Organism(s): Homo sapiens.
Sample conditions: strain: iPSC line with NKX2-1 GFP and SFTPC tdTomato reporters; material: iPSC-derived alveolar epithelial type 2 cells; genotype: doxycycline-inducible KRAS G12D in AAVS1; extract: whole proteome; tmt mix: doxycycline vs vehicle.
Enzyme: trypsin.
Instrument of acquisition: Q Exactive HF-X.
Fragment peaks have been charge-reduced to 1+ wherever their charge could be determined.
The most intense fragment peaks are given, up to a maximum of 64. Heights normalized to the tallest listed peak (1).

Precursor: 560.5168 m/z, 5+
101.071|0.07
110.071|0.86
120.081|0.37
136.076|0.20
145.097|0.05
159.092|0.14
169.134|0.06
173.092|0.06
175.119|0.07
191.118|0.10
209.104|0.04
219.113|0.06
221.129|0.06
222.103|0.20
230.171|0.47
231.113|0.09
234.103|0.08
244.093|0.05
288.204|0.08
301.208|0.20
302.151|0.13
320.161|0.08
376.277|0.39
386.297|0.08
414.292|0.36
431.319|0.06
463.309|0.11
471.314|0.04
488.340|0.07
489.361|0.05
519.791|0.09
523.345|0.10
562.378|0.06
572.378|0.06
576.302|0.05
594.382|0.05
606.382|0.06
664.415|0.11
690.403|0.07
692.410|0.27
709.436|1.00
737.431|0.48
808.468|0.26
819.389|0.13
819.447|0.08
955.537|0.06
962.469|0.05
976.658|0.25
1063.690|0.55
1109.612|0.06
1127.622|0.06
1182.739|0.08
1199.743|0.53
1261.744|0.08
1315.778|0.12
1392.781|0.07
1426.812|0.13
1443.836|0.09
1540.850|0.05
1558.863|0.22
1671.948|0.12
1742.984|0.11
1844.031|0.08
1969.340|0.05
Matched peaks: y1 +K(tmt) 376.277, y2 +S 463.309, y3 +V 562.378, y5 +GK(tmt) 976.658, y6 +S 1063.690, y8 +DH 1315.778, y9 +Q 1443.836, y10 +D 1558.863, y11 +L 1671.948, y12 +A 1742.984, y13 +T 1844.031, b1 +(tmt)-A 301.208, b2 +I 414.292, b4 +WH 737.431, b5 +A 808.468, b6 +F 955.537, b8 +TA 1127.622, y6-H2O++ 523.345, y7-H2O 1182.739, y9-NH3 1426.812, y10-H2O 1540.850, b7-H2O++ 519.791, b8-H2O 1109.612, a2 386.297, a3 572.378, a4 709.436, int TA-CO 145.097, int TA 173.092, int AF-CO 191.118, int HA 209.104, int AF 219.113, int DQ 244.093, int AFT-H2O 302.151, int AFT 320.161, imm(Q) 101.071, imm(H) 110.071, imm(F) 120.081, imm(W) 159.092, cleaved tag 230.171
Call: (tmt)-AIWHAFTALDQDHSGK(tmt)VSK(tmt)
Match probability: 99%
Modified residues: a TMT 6/10/11-plex tag on the N-terminus, a TMT 6/10/11-plex tag on K16 and a TMT 6/10/11-plex tag on K19 | Formula: C119[13C]12H203N30[15N]3O34 | Monoisotopic mass: 2797.5484 Da | Error: -0.3 ppm | Explained intensity: 74% | Bonds covered: 15 of 18 | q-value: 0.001 | Measured neutral mass: 2797.548 Da